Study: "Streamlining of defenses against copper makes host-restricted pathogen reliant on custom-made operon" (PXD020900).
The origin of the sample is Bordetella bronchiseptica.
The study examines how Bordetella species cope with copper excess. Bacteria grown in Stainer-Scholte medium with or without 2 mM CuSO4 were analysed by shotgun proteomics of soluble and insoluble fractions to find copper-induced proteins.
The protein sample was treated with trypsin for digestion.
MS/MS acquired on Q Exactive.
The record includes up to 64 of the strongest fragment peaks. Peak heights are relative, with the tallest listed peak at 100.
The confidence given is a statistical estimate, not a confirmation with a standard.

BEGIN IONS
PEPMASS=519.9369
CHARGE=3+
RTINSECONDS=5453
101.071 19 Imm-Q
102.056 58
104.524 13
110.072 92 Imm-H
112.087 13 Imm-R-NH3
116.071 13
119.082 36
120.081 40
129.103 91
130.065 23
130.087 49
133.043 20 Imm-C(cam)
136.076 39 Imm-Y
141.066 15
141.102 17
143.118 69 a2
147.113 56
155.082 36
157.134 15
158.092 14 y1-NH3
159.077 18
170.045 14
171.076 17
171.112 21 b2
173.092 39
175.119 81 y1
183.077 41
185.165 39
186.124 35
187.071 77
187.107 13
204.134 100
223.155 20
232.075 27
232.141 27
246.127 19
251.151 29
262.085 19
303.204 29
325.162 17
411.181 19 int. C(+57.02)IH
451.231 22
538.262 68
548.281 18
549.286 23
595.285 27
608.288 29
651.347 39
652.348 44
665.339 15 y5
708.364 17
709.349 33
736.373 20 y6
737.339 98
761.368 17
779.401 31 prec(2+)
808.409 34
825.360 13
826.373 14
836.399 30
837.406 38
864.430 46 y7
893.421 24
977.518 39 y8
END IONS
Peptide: VAC(+57.02)IHLQAYQAQR
Est. probability: 0.99
Modified residues: carbamidomethylation on C3; Monoisotopic mass: 1556.7882 Da; Precursor error: +0.4 ppm; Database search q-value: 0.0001; Order not fixed by the main ion series: V1-A2, C3-H5, Y9-Q12
Apparently also in the isolation window: EAGELSFER (2+, m/z 519.25): 451.231 = y3 | 538.262 = y4 | 651.347 = y5 | 837.406 = y7